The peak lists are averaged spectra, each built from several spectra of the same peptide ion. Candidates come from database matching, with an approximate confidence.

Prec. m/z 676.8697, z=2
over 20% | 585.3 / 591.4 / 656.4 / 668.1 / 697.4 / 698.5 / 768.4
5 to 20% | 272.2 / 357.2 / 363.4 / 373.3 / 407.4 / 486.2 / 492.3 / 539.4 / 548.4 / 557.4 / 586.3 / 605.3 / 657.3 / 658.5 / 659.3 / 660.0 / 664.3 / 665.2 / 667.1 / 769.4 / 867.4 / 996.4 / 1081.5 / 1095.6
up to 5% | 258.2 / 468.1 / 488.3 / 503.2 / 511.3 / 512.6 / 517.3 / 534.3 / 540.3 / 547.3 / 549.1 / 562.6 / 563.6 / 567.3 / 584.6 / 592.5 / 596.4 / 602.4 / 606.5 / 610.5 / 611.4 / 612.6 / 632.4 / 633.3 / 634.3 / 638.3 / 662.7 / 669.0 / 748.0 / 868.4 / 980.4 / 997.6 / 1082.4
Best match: AWVEVAPLNTPR
ID confidence: 99%
Close rivals: -
Mods: none | Chemical formula: C62H97N17O17 | Calculated mass: 1351.7248 Da | Share of listed intensity explained: 69% | Backbone bonds with an ion: 7 of 11
Peak assignments: 272.2 y2, 373.3 y3, 697.4 y6, 768.4 y7, 867.4 y8, 996.4 y9, 1095.6 y10, 548.4 y10++, 258.2 b2, 357.2 b3, 486.2 b4, 585.3 b5, 656.4 b6, 980.4 b9, 1081.5 b10, 539.4 y10-H2O++, 567.3 b5-H2O, 638.3 b6-H2O, 557.4 a5, 668.1 parent-H2O++, 586.3 b5 iso1, 657.3 b6 iso1, 698.5 y6 iso1, 769.4 y7 iso1, 868.4 y8 iso1, 997.6 y9 iso1, 1082.4 b10 iso1

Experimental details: The sample was sourced from Plasmodium falciparum. The technique used to fragment the peptides was CID. Fragments were measured at unit resolution, so match them within 0.5 m/z.